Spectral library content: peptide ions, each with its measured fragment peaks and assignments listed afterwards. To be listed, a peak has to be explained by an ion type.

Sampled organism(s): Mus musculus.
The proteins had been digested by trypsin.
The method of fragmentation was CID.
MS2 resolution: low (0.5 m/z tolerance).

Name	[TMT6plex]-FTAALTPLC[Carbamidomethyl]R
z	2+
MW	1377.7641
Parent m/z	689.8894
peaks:
* (478.32 m/z, 184) (b2)
* (528.22 m/z, 273) (y4-NH3)
* (545.30 m/z, 300) (y4)
* (549.04 m/z, 253) (b3)
* (620.23 m/z, 330) (b4)
* (646.21 m/z, 314) (y5)
* (680.87 m/z, 999) (parent-H2O 2+)
* (733.20 m/z, 385) (b5)
* (759.28 m/z, 290) (y6)
* (830.33 m/z, 297) (y7)
* (834.37 m/z, 903) (b6)
* (901.16 m/z, 387) (y8)
* (931.43 m/z, 167) (b7)
* (932.39 m/z, 123) (b7 13C)
* (1002.41 m/z, 701) (y9)
* (1003.31 m/z, 122) (y9 13C)
* (1044.66 m/z, 121) (b8)
Estimated confidence: 99%